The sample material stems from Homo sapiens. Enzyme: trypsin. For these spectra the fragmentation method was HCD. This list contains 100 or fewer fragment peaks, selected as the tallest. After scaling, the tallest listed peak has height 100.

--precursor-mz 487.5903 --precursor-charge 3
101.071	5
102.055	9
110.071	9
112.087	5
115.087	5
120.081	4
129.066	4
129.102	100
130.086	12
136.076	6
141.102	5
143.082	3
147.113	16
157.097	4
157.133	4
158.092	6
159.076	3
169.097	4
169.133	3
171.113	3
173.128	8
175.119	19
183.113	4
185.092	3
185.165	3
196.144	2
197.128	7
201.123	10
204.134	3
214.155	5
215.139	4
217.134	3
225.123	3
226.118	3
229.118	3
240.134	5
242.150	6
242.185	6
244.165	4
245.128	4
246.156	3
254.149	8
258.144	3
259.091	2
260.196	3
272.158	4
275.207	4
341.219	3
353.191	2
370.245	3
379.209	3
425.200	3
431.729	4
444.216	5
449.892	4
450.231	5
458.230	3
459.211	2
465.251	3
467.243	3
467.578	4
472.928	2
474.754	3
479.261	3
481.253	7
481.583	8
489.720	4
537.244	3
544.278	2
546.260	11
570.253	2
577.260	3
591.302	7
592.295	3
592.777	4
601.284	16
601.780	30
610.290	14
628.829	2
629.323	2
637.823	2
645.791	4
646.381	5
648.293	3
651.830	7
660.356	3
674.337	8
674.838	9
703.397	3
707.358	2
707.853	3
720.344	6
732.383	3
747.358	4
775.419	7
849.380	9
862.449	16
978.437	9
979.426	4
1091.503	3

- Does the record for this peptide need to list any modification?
  Yes, this peptide has carbamidomethylation on C8.

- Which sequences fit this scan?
  LKQLEEEC[+57.0215]RQK
Confidence in the match: high

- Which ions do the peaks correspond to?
  y1	147.113
y4	591.302
y5	720.344
y6	849.380
y6(2+)	425.200
y7	978.437
y7(2+)	489.720
y8	1091.503
y8(2+)	546.260
y9(2+)	610.290
y10(2+)	674.337
y10(3+)	449.892
b2	242.185
b3	370.245
y1-H2O	129.102
y1-NH3	130.086
y2-NH3	258.144
y9-H2O(2+)	601.284
y9-NH3(2+)	601.780
prec-H2O(3+)	481.583
imm Q	101.071
imm E	102.055
imm R-NH3	112.087
y10(3+) isotope	450.231
y10(2+) isotope	674.838